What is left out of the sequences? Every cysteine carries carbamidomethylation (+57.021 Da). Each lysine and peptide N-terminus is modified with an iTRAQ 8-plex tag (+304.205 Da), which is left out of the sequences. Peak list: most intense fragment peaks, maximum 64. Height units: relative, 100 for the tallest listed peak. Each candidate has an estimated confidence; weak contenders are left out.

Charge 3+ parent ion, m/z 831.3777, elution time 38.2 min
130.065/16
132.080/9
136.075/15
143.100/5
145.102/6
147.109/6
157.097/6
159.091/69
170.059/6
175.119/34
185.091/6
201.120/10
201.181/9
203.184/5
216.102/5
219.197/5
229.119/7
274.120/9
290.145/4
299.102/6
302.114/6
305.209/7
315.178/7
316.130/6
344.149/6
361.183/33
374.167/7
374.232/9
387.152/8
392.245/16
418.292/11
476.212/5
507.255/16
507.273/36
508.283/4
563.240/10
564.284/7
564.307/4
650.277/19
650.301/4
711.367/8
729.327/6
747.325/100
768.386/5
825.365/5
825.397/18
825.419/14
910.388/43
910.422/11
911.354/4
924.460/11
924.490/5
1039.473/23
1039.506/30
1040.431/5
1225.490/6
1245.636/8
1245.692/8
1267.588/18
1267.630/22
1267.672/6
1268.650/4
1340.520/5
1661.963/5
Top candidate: SN[Deamidated]GFGGVDLDWEYPSSDADR
Confidence: 0.99
Alternative assignments: none
Elemental formula: C101[13C]7H154N27[15N]O40
Calculated monoisotopic mass: 2491.1082 Da
Mass error: +1.2 ppm
Intensity explained: 68%
Bond coverage: 18 of 19
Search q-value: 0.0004
Precursor neutral mass: 2491.111 Da
Order taken from the database: W11-E12
Interpreted peaks: [(136.075, "Imm-Y"), (157.097, "GV internal"), (159.091, "Imm-W"), (175.119, "y1+"), (185.091, "PS internal"), (229.119, "DL internal"), (274.120, "DW-CO internal"), (290.145, "y2+"), (302.114, "DW internal"), (316.130, "WE internal"), (361.183, "y3+"), (374.167, "y7++"), (387.152, "PSSD internal"), (392.245, "b1+"), (476.212, "y4+"), (507.273, "b2+"), (563.240, "y5+"), (564.284, "b3+"), (650.277, "y6+"), (711.367, "b4+"), (729.327, "y7-H2O+"), (747.325, "y7+"), (768.386, "b5+"), (825.365, "prec-H2O+++"), (825.397, "b6+"), (910.388, "y8+"), (924.460, "b7+"), (1039.506, "b8+"), (1225.490, "y10+"), (1267.630, "b10+"), (1340.520, "y11+")]

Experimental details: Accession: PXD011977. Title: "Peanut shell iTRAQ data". Organism(s): Arachis hypogaea. Sample conditions: run type: fraction series; material: shell; extract: high-pH reversed-phase peptide fraction; itraq channels: mixed treatment conditions. enzyme=trypsin. Measurements were performed with TripleTOF 5600 as the instrument.